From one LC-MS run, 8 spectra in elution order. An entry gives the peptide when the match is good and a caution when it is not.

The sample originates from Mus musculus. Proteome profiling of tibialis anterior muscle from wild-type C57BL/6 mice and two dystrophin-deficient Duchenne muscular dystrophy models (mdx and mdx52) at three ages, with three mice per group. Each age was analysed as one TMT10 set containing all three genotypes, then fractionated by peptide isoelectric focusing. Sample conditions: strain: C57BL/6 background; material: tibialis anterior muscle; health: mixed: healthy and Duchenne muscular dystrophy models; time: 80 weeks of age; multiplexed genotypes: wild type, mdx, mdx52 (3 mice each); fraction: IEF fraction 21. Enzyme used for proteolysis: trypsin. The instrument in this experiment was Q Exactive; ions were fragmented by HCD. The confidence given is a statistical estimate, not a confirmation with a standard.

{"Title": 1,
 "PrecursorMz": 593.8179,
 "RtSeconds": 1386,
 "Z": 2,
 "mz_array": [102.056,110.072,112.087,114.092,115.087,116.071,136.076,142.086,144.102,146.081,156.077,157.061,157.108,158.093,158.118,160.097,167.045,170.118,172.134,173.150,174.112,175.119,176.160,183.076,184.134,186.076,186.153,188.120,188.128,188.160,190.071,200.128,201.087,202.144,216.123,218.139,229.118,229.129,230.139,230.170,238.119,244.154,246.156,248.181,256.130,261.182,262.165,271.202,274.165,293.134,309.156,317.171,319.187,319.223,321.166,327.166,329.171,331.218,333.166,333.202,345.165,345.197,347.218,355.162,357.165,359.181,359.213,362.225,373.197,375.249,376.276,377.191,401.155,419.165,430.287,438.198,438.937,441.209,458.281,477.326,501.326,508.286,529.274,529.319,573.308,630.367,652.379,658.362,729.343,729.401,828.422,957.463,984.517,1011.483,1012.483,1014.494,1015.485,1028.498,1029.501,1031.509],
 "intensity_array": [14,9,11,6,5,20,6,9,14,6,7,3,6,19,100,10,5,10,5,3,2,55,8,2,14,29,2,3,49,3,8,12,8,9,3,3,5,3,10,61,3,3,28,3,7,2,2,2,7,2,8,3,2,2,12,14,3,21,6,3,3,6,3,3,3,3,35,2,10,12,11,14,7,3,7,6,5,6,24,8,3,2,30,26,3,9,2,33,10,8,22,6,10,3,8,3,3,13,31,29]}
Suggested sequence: [+229.1629]-EVAEAD[-18.0106]SVR 0.75 or [+229.1629]-EVAEADS[-18.0106]VR 0.15
Peak identities (first sequence):
E immonium: 102.056
R-NH3 immonium: 112.087
y1-H2O: 157.108
y1-NH3: 158.093
y1: 175.119
tag ion: 230.170
a1: 331.218
internal AD[-18.0106]SV: 355.162
b1: 359.213
a2: 430.287
y4-NH3: 441.209
b2: 458.281
a3: 501.326
y5: 529.274
b3: 529.319
a4: 630.367
b4: 658.362
b5: 729.401
y8: 828.422

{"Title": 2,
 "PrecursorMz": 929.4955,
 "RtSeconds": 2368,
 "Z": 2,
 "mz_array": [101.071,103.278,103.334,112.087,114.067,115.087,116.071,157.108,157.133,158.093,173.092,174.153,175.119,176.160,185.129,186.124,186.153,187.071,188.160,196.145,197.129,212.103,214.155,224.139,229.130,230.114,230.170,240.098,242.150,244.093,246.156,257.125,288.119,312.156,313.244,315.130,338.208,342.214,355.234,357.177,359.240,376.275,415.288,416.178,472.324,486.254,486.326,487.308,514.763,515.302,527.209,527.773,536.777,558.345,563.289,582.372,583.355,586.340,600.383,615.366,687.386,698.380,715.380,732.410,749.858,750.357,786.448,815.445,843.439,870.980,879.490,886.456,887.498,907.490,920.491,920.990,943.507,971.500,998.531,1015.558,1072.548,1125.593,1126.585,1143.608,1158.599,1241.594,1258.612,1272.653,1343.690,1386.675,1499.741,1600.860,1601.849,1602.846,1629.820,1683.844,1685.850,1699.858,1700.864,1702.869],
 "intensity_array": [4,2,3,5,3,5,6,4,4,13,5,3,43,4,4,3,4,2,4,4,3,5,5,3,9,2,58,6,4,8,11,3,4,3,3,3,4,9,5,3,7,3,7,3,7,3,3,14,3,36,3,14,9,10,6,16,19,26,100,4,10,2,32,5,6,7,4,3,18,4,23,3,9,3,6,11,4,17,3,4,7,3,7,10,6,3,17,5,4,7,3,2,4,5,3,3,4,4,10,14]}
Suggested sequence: [+229.1629]-GK[+100.0160]AEQQTADQLLAR 0.90
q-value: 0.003
Peak identities:
Q immonium: 101.071
R-NH3 immonium: 112.087
y1-H2O: 157.108
internal LA-CO: 157.133
y1-NH3: 158.093
internal TA: 173.092
y1: 175.119
internal LA: 185.129
internal AD: 187.071
internal QT-H2O: 212.103
internal QL-CO: 214.155
y2-NH3: 229.130
internal QT: 230.114
tag ion: 230.170
internal QL: 242.150
internal DQ: 244.093
y2: 246.156
internal QQ: 257.125
internal TAD: 288.119
internal ADQ: 315.130
y3-NH3: 342.214
internal QLL: 355.234
internal DQL: 357.177
y3: 359.240
internal QTAD: 416.178
y4: 472.324
a2: 487.308
b2: 515.302
b7-H2O^2+: 527.773
b7^2+: 536.777
a3: 558.345
b8-H2O^2+: 563.289
y5-NH3: 583.355
b3: 586.340
y5: 600.383
a4: 687.386
y6-NH3: 698.380
b4: 715.380
y7: 786.448
a5: 815.445
b5: 843.439
y8: 887.498
parent-H2O^2+: 920.491
parent-NH3^2+: 920.990
a6: 943.507
b6: 971.500
y9-NH3: 998.531
y9: 1015.558
b7: 1072.548
y10-NH3: 1126.585
y10: 1143.608
b9-NH3: 1241.594
b9: 1258.612
y11: 1272.653
y12: 1343.690
b10: 1386.675
b11: 1499.741

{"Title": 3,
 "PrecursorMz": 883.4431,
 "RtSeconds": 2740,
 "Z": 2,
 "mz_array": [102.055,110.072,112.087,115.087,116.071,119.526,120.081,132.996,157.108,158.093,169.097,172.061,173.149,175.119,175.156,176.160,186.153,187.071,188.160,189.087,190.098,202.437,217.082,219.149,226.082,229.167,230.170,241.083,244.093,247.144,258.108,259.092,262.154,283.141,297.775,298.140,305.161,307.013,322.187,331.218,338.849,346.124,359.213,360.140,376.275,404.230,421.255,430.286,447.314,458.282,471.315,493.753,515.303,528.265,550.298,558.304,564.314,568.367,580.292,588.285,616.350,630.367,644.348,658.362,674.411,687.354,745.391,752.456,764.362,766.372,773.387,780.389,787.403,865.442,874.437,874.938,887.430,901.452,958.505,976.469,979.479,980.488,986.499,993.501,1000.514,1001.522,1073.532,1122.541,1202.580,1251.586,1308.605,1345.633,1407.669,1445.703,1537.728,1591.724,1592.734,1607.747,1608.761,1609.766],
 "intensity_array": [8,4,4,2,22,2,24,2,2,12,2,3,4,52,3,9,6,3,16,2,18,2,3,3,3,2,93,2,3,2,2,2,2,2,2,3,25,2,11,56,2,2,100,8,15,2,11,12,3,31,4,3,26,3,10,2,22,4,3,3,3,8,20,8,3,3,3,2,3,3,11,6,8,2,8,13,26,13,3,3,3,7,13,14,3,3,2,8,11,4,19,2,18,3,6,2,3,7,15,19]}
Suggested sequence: [+229.1629]-EVGEENVSEE[+14.0157]VFR 0.75 or [+229.1629]-EVGEENVSE[+14.0157]EVFR 0.10
Peak identities (first sequence):
E immonium: 102.055
R-NH3 immonium: 112.087
F immonium: 120.081
y1-H2O: 157.108
y1-NH3: 158.093
y1: 175.119
internal GE: 187.071
internal SE-CO: 189.087
internal SE: 217.082
internal VF-CO: 219.149
internal EN-H2O: 226.082
tag ion: 230.170
internal EE-H2O: 241.083
internal EN: 244.093
internal VF: 247.144
internal EE: 259.092
y2-NH3: 305.161
y2: 322.187
a1: 331.218
b1: 359.213
internal SEE[+14.0157]: 360.140
y3-NH3: 404.230
y3: 421.255
a2: 430.286
b2: 458.282
b3: 515.303
y4: 564.314
a4: 616.350
b4: 644.348
a5: 745.391
b5: 773.387
y6: 780.389
parent-H2O^2+: 874.437
parent-NH3^2+: 874.938
b6: 887.430
a7: 958.505
y8-NH3: 976.469
b7: 986.499
y8: 993.501
b8: 1073.532
y9: 1122.541
b9: 1202.580
y10: 1251.586
y11: 1308.605
b10: 1345.633
y12: 1407.669

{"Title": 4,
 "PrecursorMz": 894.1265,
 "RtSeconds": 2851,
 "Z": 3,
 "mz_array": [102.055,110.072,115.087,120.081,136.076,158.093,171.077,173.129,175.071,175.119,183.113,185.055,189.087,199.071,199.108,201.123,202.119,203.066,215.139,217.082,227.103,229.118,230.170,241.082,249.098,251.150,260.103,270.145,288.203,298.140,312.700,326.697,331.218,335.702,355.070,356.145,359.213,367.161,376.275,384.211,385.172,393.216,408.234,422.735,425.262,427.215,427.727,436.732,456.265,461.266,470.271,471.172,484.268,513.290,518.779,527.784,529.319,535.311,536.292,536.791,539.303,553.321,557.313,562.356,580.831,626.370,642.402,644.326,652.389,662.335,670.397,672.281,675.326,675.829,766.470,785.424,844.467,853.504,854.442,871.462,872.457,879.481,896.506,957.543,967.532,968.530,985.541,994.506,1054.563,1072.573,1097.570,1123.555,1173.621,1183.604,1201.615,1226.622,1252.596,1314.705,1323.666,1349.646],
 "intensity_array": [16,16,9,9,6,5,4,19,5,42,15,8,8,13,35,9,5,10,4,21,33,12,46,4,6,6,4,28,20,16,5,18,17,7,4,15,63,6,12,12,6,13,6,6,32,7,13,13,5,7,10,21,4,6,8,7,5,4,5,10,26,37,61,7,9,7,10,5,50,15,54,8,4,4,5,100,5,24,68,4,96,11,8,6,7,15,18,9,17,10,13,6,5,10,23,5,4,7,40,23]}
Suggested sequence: [+229.1629]-EPTLDSISELPEEDSRVQ[+0.9840]HLR 0.90
Peak identities:
E immonium: 102.055
H immonium: 110.072
y1-NH3: 158.093
internal SI-CO: 173.129
internal DS-CO: 175.071
y1: 175.119
internal SI-H2O: 183.113
internal DS-H2O: 185.055
internal SE-CO: 189.087
internal SE-H2O: 199.071
internal PT: 199.108
internal SI: 201.123
internal DS: 203.066
internal TL: 215.139
internal SE: 217.082
internal PE: 227.103
internal LD: 229.118
tag ion: 230.170
internal HL: 251.150
y2: 288.203
a1: 331.218
internal PEE: 356.145
b1: 359.213
y3-NH3: 408.234
y3: 425.262
internal PTLD: 427.215
b2: 456.265
internal PEED: 471.172
a3: 529.319
y4-H2O: 536.292
b3-H2O: 539.303
b3: 557.313
a4: 642.402
b4-H2O: 652.389
b4: 670.397
y11-NH3^2+: 675.326
y11-NH3^2+ isotope: 675.829
b5: 785.424
a6: 844.467
b6-H2O: 854.442
b6: 872.457
y7-NH3: 879.481
y7: 896.506
a7: 957.543
b7-H2O: 967.532
b7: 985.541
y8-NH3: 994.506
b8-H2O: 1054.563
b8: 1072.573
y9-NH3: 1123.555
a9: 1173.621
b9-H2O: 1183.604
b9: 1201.615
y10-NH3: 1252.596
b10: 1314.705
y11-NH3: 1349.646

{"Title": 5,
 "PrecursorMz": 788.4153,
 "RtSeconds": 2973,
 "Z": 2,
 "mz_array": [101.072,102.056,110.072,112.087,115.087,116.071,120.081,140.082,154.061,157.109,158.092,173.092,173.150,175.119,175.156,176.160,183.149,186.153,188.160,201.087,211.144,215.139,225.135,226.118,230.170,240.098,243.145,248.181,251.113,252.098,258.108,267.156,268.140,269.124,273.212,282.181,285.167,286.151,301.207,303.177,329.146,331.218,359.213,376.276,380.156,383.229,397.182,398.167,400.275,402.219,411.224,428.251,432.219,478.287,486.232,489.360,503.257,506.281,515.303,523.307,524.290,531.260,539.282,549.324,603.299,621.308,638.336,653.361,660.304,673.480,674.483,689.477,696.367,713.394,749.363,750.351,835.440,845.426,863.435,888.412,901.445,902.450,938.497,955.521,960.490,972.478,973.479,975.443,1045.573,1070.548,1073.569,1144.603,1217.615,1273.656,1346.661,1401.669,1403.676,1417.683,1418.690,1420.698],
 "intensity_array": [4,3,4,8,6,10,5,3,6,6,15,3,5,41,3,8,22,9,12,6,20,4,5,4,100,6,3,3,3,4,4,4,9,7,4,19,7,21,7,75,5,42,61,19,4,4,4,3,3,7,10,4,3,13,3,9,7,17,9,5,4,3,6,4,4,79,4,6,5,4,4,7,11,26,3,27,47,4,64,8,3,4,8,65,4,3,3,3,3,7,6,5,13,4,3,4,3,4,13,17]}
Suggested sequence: none found

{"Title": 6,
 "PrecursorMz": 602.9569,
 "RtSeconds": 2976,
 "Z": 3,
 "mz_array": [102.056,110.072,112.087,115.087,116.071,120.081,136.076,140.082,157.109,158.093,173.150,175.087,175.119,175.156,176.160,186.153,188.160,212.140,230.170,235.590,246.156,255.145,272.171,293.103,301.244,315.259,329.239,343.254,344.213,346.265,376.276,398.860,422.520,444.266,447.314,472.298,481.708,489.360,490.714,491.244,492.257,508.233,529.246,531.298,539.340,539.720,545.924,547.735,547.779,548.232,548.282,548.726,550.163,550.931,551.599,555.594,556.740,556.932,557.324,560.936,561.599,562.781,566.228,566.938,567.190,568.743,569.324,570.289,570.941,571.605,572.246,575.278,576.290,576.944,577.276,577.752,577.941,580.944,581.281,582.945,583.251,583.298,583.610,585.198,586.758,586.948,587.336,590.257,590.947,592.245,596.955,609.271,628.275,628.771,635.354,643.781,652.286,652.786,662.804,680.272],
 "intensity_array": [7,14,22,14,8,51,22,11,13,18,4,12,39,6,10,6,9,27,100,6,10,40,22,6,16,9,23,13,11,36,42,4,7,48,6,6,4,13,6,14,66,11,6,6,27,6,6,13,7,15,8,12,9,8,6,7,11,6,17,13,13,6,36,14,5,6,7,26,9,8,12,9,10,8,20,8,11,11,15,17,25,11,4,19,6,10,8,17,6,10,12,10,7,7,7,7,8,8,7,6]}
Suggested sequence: [+229.1629]-VDSSNGFLIDGYPR + a calcium ion in place of two protons (+37.947 Da) (site open) 0.40
Peak identities:
R-NH3 immonium: 112.087
F immonium: 120.081
Y immonium: 136.076
y1-H2O: 157.109
y1-NH3: 158.093
y1: 175.119
tag ion: 230.170
y2-NH3: 255.145
y2: 272.171
a1: 301.244
b1: 329.239
b2: 444.266
y4: 492.257
y9-H2O^2+: 529.246
b3: 531.298
y10-NH3^2+: 586.758
parent-H2O^3+: 596.955

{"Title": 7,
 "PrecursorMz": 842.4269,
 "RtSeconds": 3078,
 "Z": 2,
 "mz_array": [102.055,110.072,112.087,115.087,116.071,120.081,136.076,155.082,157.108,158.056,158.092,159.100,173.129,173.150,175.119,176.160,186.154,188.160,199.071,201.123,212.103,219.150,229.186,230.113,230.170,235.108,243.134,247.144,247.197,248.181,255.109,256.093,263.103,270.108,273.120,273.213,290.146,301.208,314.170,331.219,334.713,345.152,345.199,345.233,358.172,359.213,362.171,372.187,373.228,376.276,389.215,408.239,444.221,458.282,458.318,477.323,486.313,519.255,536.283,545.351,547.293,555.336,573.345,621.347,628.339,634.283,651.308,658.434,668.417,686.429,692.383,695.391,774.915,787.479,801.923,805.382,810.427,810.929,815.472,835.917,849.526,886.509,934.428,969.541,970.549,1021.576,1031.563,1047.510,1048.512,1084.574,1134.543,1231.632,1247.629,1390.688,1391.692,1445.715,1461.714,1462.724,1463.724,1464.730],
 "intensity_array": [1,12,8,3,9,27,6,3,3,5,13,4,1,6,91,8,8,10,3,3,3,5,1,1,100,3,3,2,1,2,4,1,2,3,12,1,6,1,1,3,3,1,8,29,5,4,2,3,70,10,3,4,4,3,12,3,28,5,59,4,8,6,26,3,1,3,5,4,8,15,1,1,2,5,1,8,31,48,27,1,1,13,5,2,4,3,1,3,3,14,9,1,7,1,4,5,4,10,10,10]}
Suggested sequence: [+229.1629]-E[+14.0157]ISLEAM[+15.9949]DFVDR 0.90
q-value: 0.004
Peak identities:
E immonium: 102.055
R-NH3 immonium: 112.087
F immonium: 120.081
y1-H2O: 157.108
y1-NH3: 158.092
internal IS-CO: 173.129
y1: 175.119
internal IS: 201.123
internal FV-CO: 219.150
tag ion: 230.170
internal DF-CO: 235.108
internal LE: 243.134
internal FV: 247.144
internal DF: 263.103
y2-NH3: 273.120
y2: 290.146
internal LEA: 314.170
a1: 345.233
internal DFV: 362.171
y3-NH3: 372.187
b1: 373.228
y3: 389.215
a2: 458.318
b2: 486.313
y4-NH3: 519.255
y4: 536.283
a3: 545.351
b3-H2O: 555.336
b3: 573.345
y5-NH3: 634.283
y5: 651.308
a4: 658.434
b4-H2O: 668.417
b4: 686.429
a5: 787.479
y7-CH4SO: 805.382
parent-CH4SO^2+: 810.427
parent-CH4SO^2+ isotope: 810.929
b5: 815.472
b6: 886.509
y8-CH4SO: 934.428
b7-CH4SO: 969.541
y9-CH4SO: 1047.510
y9-CH4SO isotope: 1048.512
b8-CH4SO: 1084.574
y10-CH4SO: 1134.543
y11-CH4SO: 1247.629

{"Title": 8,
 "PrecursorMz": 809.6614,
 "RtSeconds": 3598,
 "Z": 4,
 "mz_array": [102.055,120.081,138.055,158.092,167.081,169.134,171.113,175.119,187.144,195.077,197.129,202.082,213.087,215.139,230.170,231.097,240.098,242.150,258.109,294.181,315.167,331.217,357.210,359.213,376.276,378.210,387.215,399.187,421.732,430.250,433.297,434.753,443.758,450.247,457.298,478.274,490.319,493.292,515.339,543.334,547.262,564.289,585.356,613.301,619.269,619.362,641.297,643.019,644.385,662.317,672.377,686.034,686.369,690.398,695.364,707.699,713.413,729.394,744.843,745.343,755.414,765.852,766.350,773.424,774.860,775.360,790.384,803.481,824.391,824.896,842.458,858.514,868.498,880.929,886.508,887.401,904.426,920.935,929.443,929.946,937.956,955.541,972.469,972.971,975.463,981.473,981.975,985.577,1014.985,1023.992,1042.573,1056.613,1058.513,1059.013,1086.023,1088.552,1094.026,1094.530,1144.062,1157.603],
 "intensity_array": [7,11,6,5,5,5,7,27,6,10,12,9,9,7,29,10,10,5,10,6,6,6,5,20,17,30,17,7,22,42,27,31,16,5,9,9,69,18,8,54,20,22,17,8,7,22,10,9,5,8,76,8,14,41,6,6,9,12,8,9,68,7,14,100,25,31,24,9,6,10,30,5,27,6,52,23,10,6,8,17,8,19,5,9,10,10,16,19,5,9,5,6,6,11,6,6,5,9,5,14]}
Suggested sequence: [+229.1629]-EAIETIVAAM[+15.9949]SNLVPPVELANPENQFR with a calcium ion in place of two protons (+37.947 Da); the site is not settled 0.90
Peak identities:
E immonium: 102.055
F immonium: 120.081
y1-NH3: 158.092
internal VP-CO: 169.134
internal VA: 171.113
y1: 175.119
internal TI-CO: 187.144
internal VP: 197.129
internal SN: 202.082
internal ET-H2O: 213.087
internal TI: 215.139
tag ion: 230.170
internal ET: 231.097
internal VAA: 242.150
internal VPP: 294.181
internal SNL: 315.167
a1: 331.217
b1: 359.213
b2: 430.250
y3: 450.247
a3: 515.339
b3: 543.334
y4-NH3: 547.262
y4: 564.289
y10-H2O^2+: 619.269
a4: 644.385
b4: 672.377
b5-H2O: 755.414
y13-H2O^2+: 765.852
y13-NH3^2+: 766.350
b5: 773.424
y13^2+: 774.860
y13^2+ isotope: 775.360
y6: 790.384
y14^2+: 824.391
y14^2+ isotope: 824.896
a6: 858.514
b6-H2O: 868.498
y15^2+: 880.929
b6: 886.508
y7-NH3: 887.401
y7: 904.426
y16-NH3^2+: 929.443
y16-NH3^2+ isotope: 929.946
y16^2+: 937.956
y17-H2O^2+: 972.469
y17-H2O^2+ isotope: 972.971
y8: 975.463
y17^2+: 981.473
y17^2+ isotope: 981.975
b7: 985.577
b8: 1056.613
y9: 1088.552